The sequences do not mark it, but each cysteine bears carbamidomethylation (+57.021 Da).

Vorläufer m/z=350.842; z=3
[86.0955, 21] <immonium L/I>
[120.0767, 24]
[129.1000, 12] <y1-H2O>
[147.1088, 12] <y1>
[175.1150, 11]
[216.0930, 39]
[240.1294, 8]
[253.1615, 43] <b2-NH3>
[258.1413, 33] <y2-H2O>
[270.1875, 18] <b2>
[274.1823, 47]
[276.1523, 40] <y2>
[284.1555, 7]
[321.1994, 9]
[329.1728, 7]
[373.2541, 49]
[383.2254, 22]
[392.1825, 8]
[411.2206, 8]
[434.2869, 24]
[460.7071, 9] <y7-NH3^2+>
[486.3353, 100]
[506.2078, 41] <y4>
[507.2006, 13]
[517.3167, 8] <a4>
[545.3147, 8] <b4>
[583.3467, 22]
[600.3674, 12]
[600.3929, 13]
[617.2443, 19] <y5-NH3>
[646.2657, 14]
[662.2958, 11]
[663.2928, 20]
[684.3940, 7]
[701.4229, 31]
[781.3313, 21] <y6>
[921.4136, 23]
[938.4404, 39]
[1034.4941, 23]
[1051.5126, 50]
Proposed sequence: IRFQDDEK
Probability correct: 0.90
Modified residues: none; Chemical formula: C45H71N13O16; Share of listed intensity explained: 31%; Bond coverage: 4 of 7; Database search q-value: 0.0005; Protein's organism: Helicobacter pylori; Stretches of unproven order: I1-R2, F3-Q4

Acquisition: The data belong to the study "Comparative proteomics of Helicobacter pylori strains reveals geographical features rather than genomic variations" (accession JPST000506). Conditions of this sample: organism: Helicobacter pylori. The proteins underwent trypsin digestion.